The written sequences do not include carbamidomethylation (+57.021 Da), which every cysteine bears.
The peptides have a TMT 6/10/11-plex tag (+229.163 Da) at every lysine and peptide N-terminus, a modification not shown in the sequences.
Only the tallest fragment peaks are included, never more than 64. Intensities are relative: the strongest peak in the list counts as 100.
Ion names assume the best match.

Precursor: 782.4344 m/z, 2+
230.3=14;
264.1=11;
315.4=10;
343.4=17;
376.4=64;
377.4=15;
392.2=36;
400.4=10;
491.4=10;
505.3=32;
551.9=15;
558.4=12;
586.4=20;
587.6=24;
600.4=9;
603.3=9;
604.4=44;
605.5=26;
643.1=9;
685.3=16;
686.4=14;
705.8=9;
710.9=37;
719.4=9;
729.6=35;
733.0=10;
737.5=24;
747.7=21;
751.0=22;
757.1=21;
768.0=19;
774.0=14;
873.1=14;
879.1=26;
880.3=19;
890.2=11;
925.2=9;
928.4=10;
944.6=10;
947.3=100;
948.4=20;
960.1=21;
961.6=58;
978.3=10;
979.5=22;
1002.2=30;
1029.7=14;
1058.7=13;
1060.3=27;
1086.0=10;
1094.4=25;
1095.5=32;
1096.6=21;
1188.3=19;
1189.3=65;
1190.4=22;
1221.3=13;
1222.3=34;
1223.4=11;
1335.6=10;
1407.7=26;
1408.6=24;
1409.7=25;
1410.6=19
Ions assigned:
376.4  y1+
491.4  y2+
604.4  y3+
719.4  y4+
978.3  y6+
343.4  b1+
400.4  b2+
586.4  b3+
685.3  b4+
315.4  a1+
558.4  a3+
377.4  y1+ isotope
Sequences that fit:
1. IGWVCDLDK	0.99
Elemental formula: C65[13C]8H116N14[15N]2O19S | Calculated mass: 1562.8532 Da | Precursor mass error: +0.6 ppm | Share of listed intensity explained: 17% | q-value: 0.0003 | Residues the ladder does not order: none

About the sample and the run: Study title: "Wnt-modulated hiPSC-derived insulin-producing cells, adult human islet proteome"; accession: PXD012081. The sample derives from Homo sapiens. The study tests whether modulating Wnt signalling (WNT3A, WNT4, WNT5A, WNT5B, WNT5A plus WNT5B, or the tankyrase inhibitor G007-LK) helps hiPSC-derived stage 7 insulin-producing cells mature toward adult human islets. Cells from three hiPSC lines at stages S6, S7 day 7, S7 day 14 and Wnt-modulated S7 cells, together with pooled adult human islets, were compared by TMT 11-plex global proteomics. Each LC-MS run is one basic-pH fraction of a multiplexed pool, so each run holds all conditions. The sample: run type: fraction series; material: hiPSC-derived pancreatic endocrine cells and adult pancreatic islets (mixed in TMT pool); extract: basic pH reversed-phase peptide fraction. The digest was prepared with trypsin. Fragmentation: CID; instrument: Orbitrap Fusion. Expect fragment mass errors of up to 0.5 m/z.